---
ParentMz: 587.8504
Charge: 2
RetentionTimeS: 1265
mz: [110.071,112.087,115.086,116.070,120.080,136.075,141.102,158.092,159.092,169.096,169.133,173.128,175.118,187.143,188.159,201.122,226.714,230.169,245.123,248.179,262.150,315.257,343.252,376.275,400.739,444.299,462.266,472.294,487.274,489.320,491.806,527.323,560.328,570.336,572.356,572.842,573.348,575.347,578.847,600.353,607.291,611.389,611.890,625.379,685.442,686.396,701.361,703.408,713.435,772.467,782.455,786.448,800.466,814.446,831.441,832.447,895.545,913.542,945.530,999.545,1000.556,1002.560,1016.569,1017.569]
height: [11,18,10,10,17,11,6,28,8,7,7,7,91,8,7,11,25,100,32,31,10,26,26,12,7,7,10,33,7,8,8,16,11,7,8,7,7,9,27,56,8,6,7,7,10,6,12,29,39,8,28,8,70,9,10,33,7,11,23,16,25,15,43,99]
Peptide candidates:
1. [TMT6plex]-LEQLSISR (0.99)
Formula: C48[13C]4H92N13[15N]O16
Calculated monoisotopic mass: 1173.6920 Da
Explained intensity: 57%
Backbone bonds with an ion: 7 of 7
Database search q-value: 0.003
Neutral mass: 1173.686 Da
Order not shown by the fragments: none
Annotated peaks:
y1	175.118
y2	262.150
y4	462.266
y5	575.347
y6	703.408
y7	832.447
b1	343.252
b2	472.294
b3	600.353
b4	713.435
b5	800.466
y1-NH3	158.092
y2-NH3	245.123
b5-H2O	782.455
b6-H2O	895.545
a1	315.257
a2	444.299
a3	572.356
a4	685.442
a5	772.467
p-H2O 2+	578.847
int. LS-CO	173.128
int. LS	201.122
imm. R-NH3	112.087
cleaved tag	230.169
y1-NH3 isotope	159.092

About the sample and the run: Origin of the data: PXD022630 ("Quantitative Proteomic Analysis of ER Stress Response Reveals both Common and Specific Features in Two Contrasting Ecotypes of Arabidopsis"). Material from Arabidopsis thaliana was analysed. Experimental condition: material: whole seedlings. Proteolysis: trypsin. Instrument: Q Exactive (fragmentation by HCD).